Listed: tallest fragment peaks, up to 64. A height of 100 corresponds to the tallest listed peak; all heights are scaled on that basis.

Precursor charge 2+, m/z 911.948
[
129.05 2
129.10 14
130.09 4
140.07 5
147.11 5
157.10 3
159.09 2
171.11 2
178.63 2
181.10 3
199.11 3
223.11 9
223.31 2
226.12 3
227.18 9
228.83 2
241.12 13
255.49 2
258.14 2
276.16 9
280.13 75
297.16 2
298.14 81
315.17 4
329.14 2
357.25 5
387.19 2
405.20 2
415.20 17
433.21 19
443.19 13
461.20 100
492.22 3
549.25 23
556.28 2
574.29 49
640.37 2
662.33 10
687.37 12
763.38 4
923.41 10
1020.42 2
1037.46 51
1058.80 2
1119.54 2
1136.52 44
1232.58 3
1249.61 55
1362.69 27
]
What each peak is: y1 +K = 147.11; y2 +E = 276.16; y3 +E = 405.20; y4 +S = 492.22; y5 +G = 549.25; y6 +L = 662.33; y7 +T = 763.38; y8 +C[+57.0215] = 923.41; y9 +N = 1037.46; y10 +V = 1136.52; y11 +L = 1249.61; y12 +I = 1362.69; b1 +[+42.0106]-P = 140.07; b2 +T = 241.12; b3 +G = 298.14; b4 +Y = 461.20; b5 +I = 574.29; b6 +L = 687.37; y1-H2O = 129.10; y1-NH3 = 130.09; y2-H2O = 258.14; y3-H2O = 387.19; y11-NH3 = 1232.58; b2-H2O = 223.11; b3-H2O = 280.13; b4-H2O = 443.19; b5-H2O = 556.28; a4 = 433.21; int. LG = 171.11; int. IL = 227.18
Proposed sequence: [+42.0106]-PTGYILVNC[+57.0215]TLGSEEK
P(correct): 99%
Modifications: acetylation on the N-terminus and carbamidomethylation on C9
Formula: C79H127N19O28S
Monoisotopic mass: 1821.8819 Da
Cleavages seen: 15 of 15
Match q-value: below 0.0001
Source protein: Putative transcriptional regulator, AsnC family (NVIE_029540, A0A060HW21)
Organism: Nitrososphaera viennensis
Neutral mass: 1821.881 Da
Order not shown by the fragments: none

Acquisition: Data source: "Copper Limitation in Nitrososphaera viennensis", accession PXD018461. The sample comes from Nitrososphaera viennensis EN76. Sample details: strain: EN76; material: cells; treatment: copper limitation (TETA chelator); time: 13 days; extract: TRIzol protein extract. Digestion was done with trypsin. The mass spectrometer used for acquisition was Q Exactive Plus. Processing: isotope clusters collapsed and converted to charge 1; other peaks left as measured.